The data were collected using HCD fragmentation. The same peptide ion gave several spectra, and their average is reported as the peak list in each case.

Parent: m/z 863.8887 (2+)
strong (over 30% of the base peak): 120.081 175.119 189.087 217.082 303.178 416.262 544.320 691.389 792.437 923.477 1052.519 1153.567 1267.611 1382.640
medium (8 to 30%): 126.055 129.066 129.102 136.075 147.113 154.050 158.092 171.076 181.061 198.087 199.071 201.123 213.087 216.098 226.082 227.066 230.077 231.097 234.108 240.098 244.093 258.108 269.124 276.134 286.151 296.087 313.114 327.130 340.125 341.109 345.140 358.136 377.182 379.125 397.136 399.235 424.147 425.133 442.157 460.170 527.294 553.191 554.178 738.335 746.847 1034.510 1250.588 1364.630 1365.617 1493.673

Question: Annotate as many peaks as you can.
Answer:
175.119	y1 +R
303.178	y2 +Q
416.262	y3 +I
544.320	y4 +Q
691.389	y5 +F
792.437	y6 +T
923.477	y7 +M
1052.519	y8 +E
1153.567	y9 +T
1267.611	y10 +N
1382.640	y11 +N[Deamidated]
217.082	b2 +SE
345.140	b3 +Q
460.170	b4 +N[Deamidated]
158.092	y1-NH3
286.151	y2-NH3
399.235	y3-NH3
527.294	y4-NH3
1034.510	y8-H2O
1250.588	y10-NH3
1364.630	y11-H2O
1365.617	y11-NH3
1493.673	y12-NH3
746.847	y12-H2O(2+)
199.071	b2-H2O
327.130	b3-H2O
442.157	b4-H2O
189.087	a2
198.087	internal NT-H2O
213.087	internal TE-H2O
216.098	internal NT
230.077	internal N[Deamidated]N
231.097	internal TE
240.098	internal EQ-H2O
244.093	internal QN[Deamidated]
258.108	internal EQ
276.134	internal FQ
358.136	internal QN[Deamidated]N
377.182	internal TFQ
120.081	imm(F)

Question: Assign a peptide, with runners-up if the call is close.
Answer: {"SEQN[Deamidated]NTEMTFQIQR": "very strong"}